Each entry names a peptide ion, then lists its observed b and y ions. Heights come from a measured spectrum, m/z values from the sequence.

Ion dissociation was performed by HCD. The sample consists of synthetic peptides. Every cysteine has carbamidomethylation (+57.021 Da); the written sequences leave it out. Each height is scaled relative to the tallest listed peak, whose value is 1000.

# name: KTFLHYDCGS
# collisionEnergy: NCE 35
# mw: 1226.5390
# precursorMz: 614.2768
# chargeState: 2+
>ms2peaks
mz:323.10 ab:1000 y3
mz:738.25 ab:1000 y6
mz:627.36 ab:794 b5
mz:106.05 ab:441 y1
mz:453.23 ab:441 b7++
mz:1099.45 ab:382 y9
mz:163.07 ab:353 y2
mz:905.45 ab:353 b7
mz:998.40 ab:265 y8
mz:230.15 ab:235 b2
mz:490.30 ab:235 b4
mz:790.42 ab:235 b6
mz:601.19 ab:206 y5
mz:851.34 ab:176 y7
mz:438.13 ab:147 y4
mz:561.76 ab:147 b9++
mz:314.18 ab:118 b5++
mz:377.22 ab:118 b3
mz:533.24 ab:118 b8++
mz:395.72 ab:29 b6++
mz:1065.48 ab:29 b8
mz:1122.50 ab:29 b9

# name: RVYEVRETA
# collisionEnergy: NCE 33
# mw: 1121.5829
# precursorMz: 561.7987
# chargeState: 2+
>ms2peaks
mz:548.28 ab:1000 b4
mz:575.31 ab:890 y5
mz:867.42 ab:530 y7
mz:966.49 ab:510 y8
mz:402.23 ab:440 b6++
mz:647.35 ab:370 b5
mz:466.75 ab:360 b7++
mz:191.10 ab:240 y2
mz:517.27 ab:210 b8++
mz:704.36 ab:120 y6
mz:419.24 ab:110 b3
mz:256.18 ab:70 b2
mz:476.25 ab:70 y4
mz:434.21 ab:50 y7++

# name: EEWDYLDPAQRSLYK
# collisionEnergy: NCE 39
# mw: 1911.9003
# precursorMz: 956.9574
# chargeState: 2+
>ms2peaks
mz:962.54 ab:1000 y8
mz:259.09 ab:150 b2
mz:1077.57 ab:100 y9
mz:310.18 ab:80 y2
mz:147.11 ab:60 y1
mz:1190.65 ab:60 y10
mz:560.20 ab:50 b4
mz:481.77 ab:40 y8++
mz:666.39 ab:40 y5
mz:1353.72 ab:40 y11
mz:794.45 ab:30 y6
mz:865.49 ab:30 y7
mz:1468.74 ab:30 y12
mz:445.17 ab:10 b3
mz:510.29 ab:10 y4